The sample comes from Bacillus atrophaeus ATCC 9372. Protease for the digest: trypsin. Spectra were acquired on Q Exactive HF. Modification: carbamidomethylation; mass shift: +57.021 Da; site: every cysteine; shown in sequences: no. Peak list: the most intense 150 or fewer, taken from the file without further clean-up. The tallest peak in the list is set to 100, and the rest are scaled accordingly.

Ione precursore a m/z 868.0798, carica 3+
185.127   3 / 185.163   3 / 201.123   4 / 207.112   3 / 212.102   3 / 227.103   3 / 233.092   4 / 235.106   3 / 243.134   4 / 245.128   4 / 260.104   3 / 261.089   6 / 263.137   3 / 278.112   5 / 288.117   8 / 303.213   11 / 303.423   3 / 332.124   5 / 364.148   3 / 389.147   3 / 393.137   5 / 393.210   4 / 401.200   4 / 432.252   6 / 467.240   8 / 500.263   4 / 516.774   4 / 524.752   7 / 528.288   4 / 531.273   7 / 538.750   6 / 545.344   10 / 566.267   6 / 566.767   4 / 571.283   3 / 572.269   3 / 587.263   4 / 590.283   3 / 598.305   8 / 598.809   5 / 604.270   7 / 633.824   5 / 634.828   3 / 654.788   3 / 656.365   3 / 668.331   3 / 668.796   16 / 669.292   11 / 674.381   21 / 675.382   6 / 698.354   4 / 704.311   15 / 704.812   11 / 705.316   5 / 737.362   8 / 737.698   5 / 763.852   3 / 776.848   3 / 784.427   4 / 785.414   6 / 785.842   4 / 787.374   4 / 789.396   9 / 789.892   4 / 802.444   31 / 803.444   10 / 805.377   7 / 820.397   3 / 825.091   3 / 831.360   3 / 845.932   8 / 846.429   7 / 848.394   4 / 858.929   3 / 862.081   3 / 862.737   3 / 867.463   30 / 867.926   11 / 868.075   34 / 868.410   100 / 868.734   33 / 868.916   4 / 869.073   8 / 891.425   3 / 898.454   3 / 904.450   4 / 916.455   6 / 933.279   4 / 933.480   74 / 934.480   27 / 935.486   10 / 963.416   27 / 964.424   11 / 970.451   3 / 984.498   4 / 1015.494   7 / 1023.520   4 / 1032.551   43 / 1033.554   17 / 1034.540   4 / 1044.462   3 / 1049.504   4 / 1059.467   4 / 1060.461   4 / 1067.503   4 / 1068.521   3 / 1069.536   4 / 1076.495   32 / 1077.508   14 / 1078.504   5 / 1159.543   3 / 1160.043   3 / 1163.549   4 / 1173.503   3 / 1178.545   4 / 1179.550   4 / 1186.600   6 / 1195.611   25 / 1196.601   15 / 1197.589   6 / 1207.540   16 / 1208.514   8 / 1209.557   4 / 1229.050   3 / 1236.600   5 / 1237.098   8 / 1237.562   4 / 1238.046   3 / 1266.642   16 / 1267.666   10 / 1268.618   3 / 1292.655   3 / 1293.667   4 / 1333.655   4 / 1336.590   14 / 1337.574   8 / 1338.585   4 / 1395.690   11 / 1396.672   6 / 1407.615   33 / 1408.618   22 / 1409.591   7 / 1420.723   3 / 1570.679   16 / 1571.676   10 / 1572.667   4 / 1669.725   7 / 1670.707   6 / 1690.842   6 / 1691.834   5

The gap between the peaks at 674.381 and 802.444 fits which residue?
The observed gap, 128.063, agrees with the residue mass of glutamine (Q), 128.059.

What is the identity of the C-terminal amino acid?
Lysine, i.e. K.

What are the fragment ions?
y2 303.213
y3 432.252
y4 545.344
y5 674.381
y6 802.444
y7 933.480
y7 2+ 467.240
y8 1032.551
y8 2+ 516.774
y9 1195.611
y9 2+ 598.305
y10 1266.642
y10 2+ 633.824
y11 1395.690
y11 2+ 698.354
y13 2+ 820.397
y18 3+ 737.362
b2 278.112
b3 393.137
b7 848.394
b8 963.416
b9 1076.495
b9 2+ 538.750
b10 1207.540
b10 2+ 604.270
b11 1336.590
b11 2+ 668.796
b12 1407.615
b12 2+ 704.311
b13 1570.679
b13 2+ 785.842
b14 1669.725
y5-H2O 656.365
y6-H2O 784.427
y6-NH3 785.414
y6-NH3 2+ 393.210
y7-NH3 916.455
b2-H2O 260.104
b2-NH3 261.089
b7-NH3 831.360
b9-NH3 1059.467
b13-H2O 2+ 776.848
prec-H2O 3+ 862.081
prec 3+ 868.075
internal AY-CO 207.112
internal AY 235.106
internal EI 243.134
internal YV 263.137
internal MEA 332.124
internal EAY 364.148
internal MQE 389.147
y9 2+ 13C 598.809
b11 2+ 13C 669.292
y5 13C 675.382
b12 2+ 13C 704.812
b12 2+ 13C2 705.316
y18 3+ 13C 737.698
y6 13C 803.444
prec 3+ 13C 868.410
y7 13C 934.480
y7 13C2 935.486
b8 13C 964.424
y8 13C 1033.554
b9-NH3 13C 1060.461
b12 13C 1408.618
b13 13C 1571.676
b13 13C2 1572.667

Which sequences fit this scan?
  YNDIREGDIMEAYVMQEIERK: firm